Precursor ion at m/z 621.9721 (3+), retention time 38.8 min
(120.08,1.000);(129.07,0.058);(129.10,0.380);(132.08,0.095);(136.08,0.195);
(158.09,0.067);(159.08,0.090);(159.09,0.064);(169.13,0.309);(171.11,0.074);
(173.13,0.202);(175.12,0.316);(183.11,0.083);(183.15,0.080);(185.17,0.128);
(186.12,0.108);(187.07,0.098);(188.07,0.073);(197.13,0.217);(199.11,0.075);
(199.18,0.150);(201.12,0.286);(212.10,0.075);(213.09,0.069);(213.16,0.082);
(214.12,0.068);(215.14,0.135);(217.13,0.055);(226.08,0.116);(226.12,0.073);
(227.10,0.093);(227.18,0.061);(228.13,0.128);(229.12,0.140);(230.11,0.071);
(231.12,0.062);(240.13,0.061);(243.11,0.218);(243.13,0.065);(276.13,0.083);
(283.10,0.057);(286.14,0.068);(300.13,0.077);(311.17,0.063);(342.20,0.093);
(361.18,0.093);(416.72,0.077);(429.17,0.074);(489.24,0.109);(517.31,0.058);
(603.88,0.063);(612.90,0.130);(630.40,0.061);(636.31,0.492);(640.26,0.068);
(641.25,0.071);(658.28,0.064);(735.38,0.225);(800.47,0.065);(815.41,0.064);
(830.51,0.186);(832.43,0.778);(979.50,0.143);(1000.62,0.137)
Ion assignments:
y1 175.12
y3 361.18
y4 489.24
y5 636.31
y6 735.38
y7 832.43
y7 2+ 416.72
y8 979.50
b2 187.07
b4 429.17
b6 658.28
y1-NH3 158.09
y7-NH3 815.41
b3-H2O 283.10
b6-H2O 640.26
b6-NH3 641.25
a2 159.08
int. PV-CO 169.13
int. TV-CO 173.13
int. TV-H2O 183.11
int. PV 197.13
int. TV 201.12
int. VQ 228.13
int. NQ 243.11
int. QF 276.13
Imm-F 120.08
Match: ADNQQTVQFPVFQGER
Estimated probability: 99%
Runners-up: nothing close
Modifications: none; Chemical formula: C81H122N24O27; Monoisotopic mass: 1862.8911 Da; Error: +1.8 ppm; Bonds covered: 10 of 15; Measured neutral mass: 1862.894 Da; Peptide ends: one end was not made by the enzyme; Residues whose order the peaks leave open: A1-D2, N3-Q4, Q5-T6, V7-Q8, G14-E15

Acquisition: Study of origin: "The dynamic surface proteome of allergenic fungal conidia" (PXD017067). The sample: organism: Alternaria alternata; material: resting conidia. Digestion: trypsin. Analysis was carried out on Q Exactive.